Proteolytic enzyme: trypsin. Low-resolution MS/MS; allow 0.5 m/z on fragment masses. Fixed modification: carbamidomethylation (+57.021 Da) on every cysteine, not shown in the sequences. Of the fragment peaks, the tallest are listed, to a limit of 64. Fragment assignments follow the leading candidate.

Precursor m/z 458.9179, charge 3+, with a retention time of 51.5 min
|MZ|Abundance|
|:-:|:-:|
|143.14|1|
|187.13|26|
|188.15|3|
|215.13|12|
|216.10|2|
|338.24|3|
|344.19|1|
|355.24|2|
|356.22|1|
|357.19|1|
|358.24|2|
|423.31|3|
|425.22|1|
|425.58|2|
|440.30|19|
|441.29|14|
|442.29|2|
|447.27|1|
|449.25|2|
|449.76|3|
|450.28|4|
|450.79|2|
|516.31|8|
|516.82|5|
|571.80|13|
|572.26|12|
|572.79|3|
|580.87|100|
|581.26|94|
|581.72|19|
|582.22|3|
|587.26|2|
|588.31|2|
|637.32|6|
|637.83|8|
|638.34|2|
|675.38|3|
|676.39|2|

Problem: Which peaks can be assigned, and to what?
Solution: y6+ at 675.38, y6++ at 338.24, y9++ +DQL at 516.31, y10++ +E at 580.87, y11++ +L at 637.32, b2+ +TL at 215.13, y10-H2O++ at 571.80, a2+ at 187.13, y6+ 13C at 676.39

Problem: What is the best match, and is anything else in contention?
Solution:
1. TLEDQLSEIKAK - confident, 99%

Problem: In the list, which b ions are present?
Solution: b2.